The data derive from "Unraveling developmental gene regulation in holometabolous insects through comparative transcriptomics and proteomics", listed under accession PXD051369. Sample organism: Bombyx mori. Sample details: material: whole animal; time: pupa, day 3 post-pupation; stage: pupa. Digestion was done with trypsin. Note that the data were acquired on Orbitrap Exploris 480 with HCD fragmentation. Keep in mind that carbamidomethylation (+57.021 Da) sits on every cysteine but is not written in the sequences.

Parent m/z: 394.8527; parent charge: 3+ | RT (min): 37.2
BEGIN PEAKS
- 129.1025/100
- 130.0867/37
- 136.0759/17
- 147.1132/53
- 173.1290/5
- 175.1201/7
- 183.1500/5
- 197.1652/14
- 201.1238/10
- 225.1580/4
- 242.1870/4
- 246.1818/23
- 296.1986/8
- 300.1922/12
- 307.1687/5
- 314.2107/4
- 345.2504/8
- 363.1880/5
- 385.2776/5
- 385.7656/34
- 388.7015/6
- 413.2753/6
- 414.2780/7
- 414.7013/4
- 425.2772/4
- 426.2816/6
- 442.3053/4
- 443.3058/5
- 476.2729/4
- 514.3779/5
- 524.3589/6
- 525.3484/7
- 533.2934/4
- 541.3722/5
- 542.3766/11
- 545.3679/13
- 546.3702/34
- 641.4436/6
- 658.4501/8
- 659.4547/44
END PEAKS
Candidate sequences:
  NYEYHISEK, 99%
Calculated mass: 1181.5353 Da | Precursor error: +0.8 ppm | Intensity explained: 41%
Identified fragments:
BEGIN PEAKS
- 129.1025/100 y(1)-H2O
- 130.0867/37 y(1)-NH3
- 136.0759/17 imm(Y)
- 147.1132/53 y(1)
- 173.1290/5 unknown
- 175.1201/7 unknown
- 183.1500/5 unknown
- 197.1652/14 unknown
- 201.1238/10 unknown
- 225.1580/4 unknown
- 242.1870/4 unknown
- 246.1818/23 unknown
- 296.1986/8 unknown
- 300.1922/12 unknown
- 307.1687/5 y(5)++
- 314.2107/4 unknown
- 345.2504/8 unknown
- 363.1880/5 y(3)
- 385.2776/5 unknown
- 385.7656/34 unknown
- 388.7015/6 y(6)++
- 413.2753/6 unknown
- 414.2780/7 unknown
- 414.7013/4 unknown
- 425.2772/4 unknown
- 426.2816/6 unknown
- 442.3053/4 unknown
- 443.3058/5 unknown
- 476.2729/4 y(4)
- 514.3779/5 unknown
- 524.3589/6 unknown
- 525.3484/7 unknown
- 533.2934/4 unknown
- 541.3722/5 unknown
- 542.3766/11 unknown
- 545.3679/13 unknown
- 546.3702/34 unknown
- 641.4436/6 unknown
- 658.4501/8 unknown
- 659.4547/44 unknown
END PEAKS
Looks chimeric with: KLTVVVK (2+), giving 242.19: b(2) | 246.18: y(2) | 345.25: y(3) | 442.31: b(4) | 541.37: b(5) | 545.37: y(5) | 658.45: y(6)